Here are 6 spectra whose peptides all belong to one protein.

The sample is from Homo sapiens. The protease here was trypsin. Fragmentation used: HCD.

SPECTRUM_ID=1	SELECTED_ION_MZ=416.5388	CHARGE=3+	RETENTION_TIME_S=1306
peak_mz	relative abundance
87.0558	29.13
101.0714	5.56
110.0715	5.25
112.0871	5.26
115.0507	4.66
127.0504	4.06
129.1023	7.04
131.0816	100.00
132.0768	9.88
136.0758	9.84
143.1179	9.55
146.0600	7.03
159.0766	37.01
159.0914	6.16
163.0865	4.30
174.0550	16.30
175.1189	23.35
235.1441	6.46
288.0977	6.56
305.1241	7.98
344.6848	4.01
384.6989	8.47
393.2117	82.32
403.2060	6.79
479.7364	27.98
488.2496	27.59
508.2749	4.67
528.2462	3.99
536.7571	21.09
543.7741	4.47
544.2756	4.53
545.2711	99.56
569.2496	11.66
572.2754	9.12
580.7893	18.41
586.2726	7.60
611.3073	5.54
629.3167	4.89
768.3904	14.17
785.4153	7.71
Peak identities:
* 131.0816 = a2
* 545.2711 = y8++
* 393.2117 = y6++
* 159.0766 = b2
* 87.0558 = N immonium
* 479.7364 = y7-NH3++
* 488.2496 = y7++
* 175.1189 = y1
* 536.7571 = y8-NH3++
* 580.7893 = y9++
* 768.3904 = y6-NH3
* 136.0758 = Y immonium
* 572.2754 = y9-NH3++
* 384.6989 = y6-NH3++
* 305.1241 = int. NW[+3.9949]
* 785.4153 = y6
* 159.0914 = W immonium
* 611.3073 = int. PYGHR
* 112.0871 = R-NH3 immonium
* 110.0715 = H immonium
* 508.2749 = y4-NH3
* 344.6848 = y5++
* 528.2462 = b9-H2O++
Proposed sequence: SANW[+3.9949]PYGHRR
Conf.: strong

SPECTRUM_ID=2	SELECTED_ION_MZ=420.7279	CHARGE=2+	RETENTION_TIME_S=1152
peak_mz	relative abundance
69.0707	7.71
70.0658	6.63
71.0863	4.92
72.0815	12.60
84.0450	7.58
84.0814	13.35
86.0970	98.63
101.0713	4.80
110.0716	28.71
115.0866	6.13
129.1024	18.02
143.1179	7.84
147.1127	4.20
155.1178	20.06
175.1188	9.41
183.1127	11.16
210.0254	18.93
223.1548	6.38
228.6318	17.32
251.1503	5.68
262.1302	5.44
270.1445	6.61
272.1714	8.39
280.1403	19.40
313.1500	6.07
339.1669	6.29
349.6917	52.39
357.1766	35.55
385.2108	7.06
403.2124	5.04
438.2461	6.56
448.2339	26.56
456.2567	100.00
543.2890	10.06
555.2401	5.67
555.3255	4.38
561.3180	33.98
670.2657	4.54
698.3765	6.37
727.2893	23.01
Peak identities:
* 86.0970 = L/I immonium
* 349.6917 = y5++
* 561.3180 = y4
* 110.0716 = H immonium
* 448.2339 = y3
* 280.1403 = b3
* 175.1188 = y1
* 385.2108 = y6++
* 223.1548 = int. HI-CO
* 698.3765 = y5
* 115.0866 = a2
* 251.1503 = int. HI
* 262.1302 = b3-H2O
Proposed sequence: AAHILC[+57.0215]R
Conf.: very strong

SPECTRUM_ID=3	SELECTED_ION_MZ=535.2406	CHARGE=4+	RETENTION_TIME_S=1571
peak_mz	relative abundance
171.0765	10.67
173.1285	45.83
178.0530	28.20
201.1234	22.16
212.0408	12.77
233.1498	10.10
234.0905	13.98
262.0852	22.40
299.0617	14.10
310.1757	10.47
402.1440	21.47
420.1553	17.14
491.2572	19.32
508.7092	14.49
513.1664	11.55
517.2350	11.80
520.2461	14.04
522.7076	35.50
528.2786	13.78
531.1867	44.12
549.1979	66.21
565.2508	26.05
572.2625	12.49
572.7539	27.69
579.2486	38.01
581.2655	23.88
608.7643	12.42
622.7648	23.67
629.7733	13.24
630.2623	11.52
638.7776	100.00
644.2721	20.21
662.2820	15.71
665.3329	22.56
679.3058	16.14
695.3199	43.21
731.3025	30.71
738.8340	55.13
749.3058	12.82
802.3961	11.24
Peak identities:
* 638.7776 = y11++
* 549.1979 = b5
* 738.8340 = y13++
* 173.1285 = int. LS-CO
* 531.1867 = b5-H2O
* 695.3199 = y12++
* 731.3025 = b7-H2O
* 572.7539 = y10-NH3++
* 581.2655 = y10++
* 665.3329 = y6
* 262.0852 = b2
* 201.1234 = int. LS
* 402.1440 = b4-H2O
* 644.2721 = b6-H2O
* 420.1553 = b4
* 662.2820 = b6
* 234.0905 = a2
* 528.2786 = y5
* 629.7733 = y11-H2O++
* 572.2625 = y10-H2O++
* 517.2350 = y9++
* 630.2623 = y11-NH3++
* 802.3961 = y7
* 233.1498 = y2
Proposed sequence: C[+57.0215]TGTELSLDQC[+57.0215]AHHGTHIT
Conf.: very strong

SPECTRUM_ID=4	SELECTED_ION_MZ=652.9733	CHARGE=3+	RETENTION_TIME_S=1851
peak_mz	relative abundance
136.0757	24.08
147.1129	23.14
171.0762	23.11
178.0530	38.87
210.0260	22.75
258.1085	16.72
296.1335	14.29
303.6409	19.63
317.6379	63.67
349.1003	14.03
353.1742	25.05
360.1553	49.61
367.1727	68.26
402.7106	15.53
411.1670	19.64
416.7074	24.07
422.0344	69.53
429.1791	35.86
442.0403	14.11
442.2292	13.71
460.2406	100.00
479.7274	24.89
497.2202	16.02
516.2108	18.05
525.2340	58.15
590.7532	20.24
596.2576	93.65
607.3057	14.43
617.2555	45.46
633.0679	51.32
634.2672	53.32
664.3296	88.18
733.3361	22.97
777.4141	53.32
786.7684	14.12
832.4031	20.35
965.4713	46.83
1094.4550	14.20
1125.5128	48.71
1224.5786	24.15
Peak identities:
* 460.2406 = y4
* 664.3296 = y6
* 367.1727 = b7++
* 317.6379 = b6++
* 525.2340 = b10++
* 634.2672 = b6
* 777.4141 = y7
* 1125.5128 = y10
* 965.4713 = y9
* 1224.5786 = y11
* 416.7074 = b8++
* 147.1129 = y1
* 733.3361 = b7
* 832.4031 = b8
* 590.7532 = b11++
* 607.3057 = y5
* 296.1335 = b3
* 349.1003 = int. C[+57.0215]GM
* 442.2292 = y4-H2O
Proposed sequence: SAHNSHVVC[+57.0215]GMLGFPSEK
Conf.: very strong

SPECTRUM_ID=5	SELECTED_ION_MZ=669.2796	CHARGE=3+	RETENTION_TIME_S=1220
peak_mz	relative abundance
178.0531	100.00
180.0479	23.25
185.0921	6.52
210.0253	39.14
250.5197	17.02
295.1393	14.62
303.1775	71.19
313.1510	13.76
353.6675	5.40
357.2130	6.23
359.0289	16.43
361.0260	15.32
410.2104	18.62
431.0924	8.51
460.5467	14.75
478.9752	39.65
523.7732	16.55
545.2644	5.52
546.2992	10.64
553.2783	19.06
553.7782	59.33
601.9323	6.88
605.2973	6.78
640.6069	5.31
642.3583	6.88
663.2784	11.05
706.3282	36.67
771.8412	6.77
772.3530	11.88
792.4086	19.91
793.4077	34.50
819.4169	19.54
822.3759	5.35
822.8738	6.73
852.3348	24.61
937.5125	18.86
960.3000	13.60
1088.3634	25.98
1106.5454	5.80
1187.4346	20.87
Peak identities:
* 303.1775 = y2
* 706.3282 = y5
* 1088.3634 = b10
* 852.3348 = b15++
* 1187.4346 = b11
* 819.4169 = y6
* 410.2104 = y6++
* 523.7732 = y9++
* 960.3000 = b8
* 663.2784 = precursor-H2O+++
* 546.2992 = y4
* 601.9323 = y15+++
* 822.8738 = y14++ isotope
* 353.6675 = y5++
* 822.3759 = y14++
Proposed sequence: SDC[+57.0215]THDEDAGVIC[+57.0215]KDQR
Conf.: very strong

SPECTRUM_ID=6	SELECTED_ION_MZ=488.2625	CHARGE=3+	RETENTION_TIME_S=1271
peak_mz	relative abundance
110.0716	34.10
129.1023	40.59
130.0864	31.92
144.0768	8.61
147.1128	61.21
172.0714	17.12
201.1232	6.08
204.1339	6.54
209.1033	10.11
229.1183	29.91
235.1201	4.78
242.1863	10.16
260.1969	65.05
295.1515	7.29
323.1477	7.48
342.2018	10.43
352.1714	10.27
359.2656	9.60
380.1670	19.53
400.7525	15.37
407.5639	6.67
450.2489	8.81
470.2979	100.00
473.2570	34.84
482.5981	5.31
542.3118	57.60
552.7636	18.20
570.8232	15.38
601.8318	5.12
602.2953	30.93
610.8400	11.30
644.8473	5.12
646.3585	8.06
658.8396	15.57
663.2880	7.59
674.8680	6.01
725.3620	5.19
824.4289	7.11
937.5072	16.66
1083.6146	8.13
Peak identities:
* 470.2979 = y4-H2O
* 260.1969 = y2
* 147.1128 = y1
* 542.3118 = y10++
* 129.1023 = y1-H2O
* 110.0716 = H immonium
* 130.0864 = y1-NH3
* 602.2953 = b12++
* 229.1183 = int. VE
* 380.1670 = b4
* 552.7636 = b11++
* 172.0714 = b2
* 658.8396 = b13++
* 400.7525 = y7++
* 610.8400 = y11++
* 342.2018 = int. EVL
* 352.1714 = a4
* 242.1863 = y2-H2O
* 209.1033 = int. AH
* 359.2656 = y3
* 450.2489 = y13+++
* 144.0768 = a2
* 1083.6146 = y10
* 646.3585 = y12++
* 663.2880 = b7
* 407.5639 = y11+++
* 201.1232 = int. VE-CO
* 674.8680 = y13++
* 601.8318 = y11-H2O++
* 235.1201 = int. HP
Proposed sequence: [+57.0215]-GGAHPGEGRVEVLK
Conf.: strong

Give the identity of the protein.
Lysyl oxidase homolog 3 (LOXL3, P58215).

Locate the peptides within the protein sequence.
AAHILCR (78-84), SDCTHDEDAGVICKDQR (132-148), SAHNSHVVCGMLGFPSEK (206-223), GGAHPGEGRVEVLK (311-324), CTGTELSLDQCAHHGTHIT (492-510), SANWPYGHRR (567-576).

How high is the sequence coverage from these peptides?
85 of the 753 residues, or 11%.